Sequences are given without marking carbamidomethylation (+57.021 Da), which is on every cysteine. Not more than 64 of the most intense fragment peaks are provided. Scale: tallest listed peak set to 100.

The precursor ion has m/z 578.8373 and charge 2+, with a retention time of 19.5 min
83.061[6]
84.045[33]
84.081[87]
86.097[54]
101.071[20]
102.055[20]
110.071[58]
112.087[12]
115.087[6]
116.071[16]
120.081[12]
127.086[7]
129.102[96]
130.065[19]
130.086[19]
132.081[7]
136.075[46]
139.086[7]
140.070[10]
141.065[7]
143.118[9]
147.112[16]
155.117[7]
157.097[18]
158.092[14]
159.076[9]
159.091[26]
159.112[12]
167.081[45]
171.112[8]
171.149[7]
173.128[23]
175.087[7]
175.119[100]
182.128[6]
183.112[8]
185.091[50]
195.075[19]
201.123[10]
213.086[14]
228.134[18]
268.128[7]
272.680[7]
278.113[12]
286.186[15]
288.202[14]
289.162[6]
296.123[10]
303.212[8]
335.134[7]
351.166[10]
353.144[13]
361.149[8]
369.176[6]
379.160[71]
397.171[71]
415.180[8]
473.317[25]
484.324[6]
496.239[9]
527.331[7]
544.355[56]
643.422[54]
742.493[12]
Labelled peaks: y1 at 175.119, y2 at 303.212, y4 at 473.317, y5 at 544.355, y5^2 at 272.680, y6 at 643.422, y7 at 742.493, b2 at 213.086, b4 at 415.180, y1-17 at 158.092, y2-17 at 286.186, y5-17 at 527.331, b2-18 at 195.075, b3-18 at 296.123, b4-18 at 397.171, b5-18 at 496.239, a1 at 84.045, a2 at 185.091, int VA-28 at 143.118, int VA at 171.112, int TV-28 at 173.128, int TV-18 at 183.112, int TV at 201.123, int VAG at 228.134, immonium K-17 at 84.081, immonium L/I at 86.097, immonium Q at 101.071, immonium R-17 at 112.087
Top hit: [Gln->pyro-Glu]-QTTTVVAGIKR
Estimated confidence: 0.99
Runners-up: -
Modified residues: cyclisation to pyroglutamate on the N-terminus | Calculated mass: 1155.6612 Da | Cleavages seen: 7 of 10 | Protein: Prominin-1 (PROM1, O43490) | Taxon: Homo sapiens | Measured neutral mass: 1155.660 Da

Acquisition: The sample under study is from Homo sapiens. Proteolytic enzyme: trypsin. The data were collected using HCD fragmentation.